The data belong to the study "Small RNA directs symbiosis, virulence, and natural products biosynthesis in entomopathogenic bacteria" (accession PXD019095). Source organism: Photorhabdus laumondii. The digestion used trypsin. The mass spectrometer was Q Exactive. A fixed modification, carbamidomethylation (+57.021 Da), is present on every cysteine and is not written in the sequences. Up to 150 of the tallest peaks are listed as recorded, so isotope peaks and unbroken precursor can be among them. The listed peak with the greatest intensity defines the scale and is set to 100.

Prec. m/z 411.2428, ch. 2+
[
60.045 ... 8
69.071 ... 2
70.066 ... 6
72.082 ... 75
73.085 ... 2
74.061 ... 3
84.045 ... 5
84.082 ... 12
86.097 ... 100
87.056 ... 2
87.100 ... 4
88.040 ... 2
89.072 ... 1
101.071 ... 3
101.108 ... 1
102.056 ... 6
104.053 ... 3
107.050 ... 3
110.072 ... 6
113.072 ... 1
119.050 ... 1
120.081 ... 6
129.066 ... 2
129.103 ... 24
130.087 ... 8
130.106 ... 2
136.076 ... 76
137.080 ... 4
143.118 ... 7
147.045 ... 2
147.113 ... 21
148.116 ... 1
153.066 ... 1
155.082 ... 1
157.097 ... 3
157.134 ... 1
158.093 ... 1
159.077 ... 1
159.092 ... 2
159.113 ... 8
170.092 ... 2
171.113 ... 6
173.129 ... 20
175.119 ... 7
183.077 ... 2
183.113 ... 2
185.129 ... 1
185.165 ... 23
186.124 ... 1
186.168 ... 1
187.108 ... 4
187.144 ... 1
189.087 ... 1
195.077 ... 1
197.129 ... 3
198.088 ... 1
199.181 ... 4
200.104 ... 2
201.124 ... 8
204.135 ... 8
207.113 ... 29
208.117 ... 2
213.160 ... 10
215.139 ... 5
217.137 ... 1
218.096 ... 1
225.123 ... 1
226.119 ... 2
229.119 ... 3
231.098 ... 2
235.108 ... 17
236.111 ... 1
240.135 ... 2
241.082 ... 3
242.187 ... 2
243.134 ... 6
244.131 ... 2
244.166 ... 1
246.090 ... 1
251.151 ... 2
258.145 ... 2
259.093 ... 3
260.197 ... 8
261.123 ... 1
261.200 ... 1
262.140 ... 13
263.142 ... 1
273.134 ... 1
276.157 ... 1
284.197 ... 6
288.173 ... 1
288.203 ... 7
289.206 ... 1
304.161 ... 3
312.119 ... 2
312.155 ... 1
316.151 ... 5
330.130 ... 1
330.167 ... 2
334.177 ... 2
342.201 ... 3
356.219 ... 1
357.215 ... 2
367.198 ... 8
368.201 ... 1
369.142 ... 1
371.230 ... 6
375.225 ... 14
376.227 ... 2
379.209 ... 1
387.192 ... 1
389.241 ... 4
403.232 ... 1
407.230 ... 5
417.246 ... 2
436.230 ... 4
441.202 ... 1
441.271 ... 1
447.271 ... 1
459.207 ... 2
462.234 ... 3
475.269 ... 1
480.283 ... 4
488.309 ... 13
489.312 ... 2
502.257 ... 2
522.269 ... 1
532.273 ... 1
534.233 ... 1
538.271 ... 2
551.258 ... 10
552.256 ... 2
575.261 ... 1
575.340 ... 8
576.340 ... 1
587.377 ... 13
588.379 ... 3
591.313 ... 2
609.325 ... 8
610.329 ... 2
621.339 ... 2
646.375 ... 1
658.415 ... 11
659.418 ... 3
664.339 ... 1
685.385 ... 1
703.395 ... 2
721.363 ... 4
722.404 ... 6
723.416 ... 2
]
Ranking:
* YAVILDK 99%
PTMs: none
Formula: C39H64N8O11
Intensity explained: 63%
Bond coverage: 6 of 6
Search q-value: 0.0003
Measured neutral mass: 820.471 Da
Stretches of unproven order: none
Explained peaks: 86.10 immonium L/I, 136.08 immonium Y, 72.08 immonium V, 207.11 a_2, 129.10 y_1-H2O, 185.17 VI-CO internal, 147.11 y_1, 235.11 b_2, 375.23 y_3, 262.14 y_2, 587.38 y_5, 488.31 y_4, 84.08 immonium K-NH3, 658.42 y_6, 213.16 VI internal, 201.12 LD-CO internal, 130.09 y_1-NH3, 143.12 AV-CO internal, 171.11 AV internal, 284.20 AVI internal, 137.08 immonium Y iso1, 87.10 immonium L/I iso1, 229.12 LD internal, 659.42 y_6 iso1, 342.20 ILD internal, 588.38 y_5 iso1, 208.12 a_2 iso1, 334.18 b_3, 73.09 immonium V iso1, 88.04 immonium D, 376.23 y_3 iso1, 130.11 y_1-H2O iso1, 489.31 y_4 iso1, 357.22 y_3-H2O, 244.13 y_2-H2O, 148.12 y_1 iso1, 186.17 VI-CO internal iso1, 236.11 b_2 iso1, 441.27 VILD internal, 263.14 y_2 iso1, 101.11 immonium K
Likely co-fragmented peptide: VGVEFNR, 2+, precursor 410.72. Ions: 157.10 b_2, 175.12 y_1, 436.23 y_3, 532.27 b_5, 664.34 y_5, 721.36 y_6